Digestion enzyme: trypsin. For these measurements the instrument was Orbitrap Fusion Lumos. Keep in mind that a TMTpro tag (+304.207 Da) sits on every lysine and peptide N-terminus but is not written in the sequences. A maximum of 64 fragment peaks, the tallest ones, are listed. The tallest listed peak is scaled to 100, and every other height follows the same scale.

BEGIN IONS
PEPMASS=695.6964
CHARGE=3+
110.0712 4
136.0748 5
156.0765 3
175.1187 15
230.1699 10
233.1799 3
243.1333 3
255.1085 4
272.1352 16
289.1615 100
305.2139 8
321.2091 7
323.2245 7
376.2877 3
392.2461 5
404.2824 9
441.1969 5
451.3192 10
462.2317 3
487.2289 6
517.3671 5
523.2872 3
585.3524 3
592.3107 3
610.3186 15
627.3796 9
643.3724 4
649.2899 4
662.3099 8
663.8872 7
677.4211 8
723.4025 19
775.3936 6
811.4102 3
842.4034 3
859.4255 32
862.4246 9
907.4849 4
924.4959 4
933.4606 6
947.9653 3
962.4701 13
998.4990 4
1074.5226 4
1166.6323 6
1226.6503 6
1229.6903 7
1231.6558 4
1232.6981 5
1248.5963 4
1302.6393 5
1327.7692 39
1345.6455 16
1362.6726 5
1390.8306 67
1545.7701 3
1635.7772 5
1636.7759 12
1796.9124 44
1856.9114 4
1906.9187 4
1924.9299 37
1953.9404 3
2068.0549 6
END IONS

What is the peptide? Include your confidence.
SMSLPSYRPLTSGDNR
Est. probability: 0.99

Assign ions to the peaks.
Imm-Y 136.07; y1 175.12; y2-17 272.14; y2 289.16; intact tag 305.21; b1 392.25; b2 523.29; b3-18 592.31; b3 610.32; y6 649.29; b4 723.40; y8-17 842.40; y8 859.43; b6 907.48; y9-17 998.50; b8 1226.65; y11-17 1248.60; y12-17 1345.65; y12 1362.67; y14-17 1545.77; b14 1796.91

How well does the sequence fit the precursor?
Calc. m/z 695.6955, error +1.4 ppm.

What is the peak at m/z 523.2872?
The ion b2 accounts for m/z 523.2872: the first 2 residues (SM), charge 1+.

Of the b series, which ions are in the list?
b1, b2, b3, b4, b6, b8 and b14.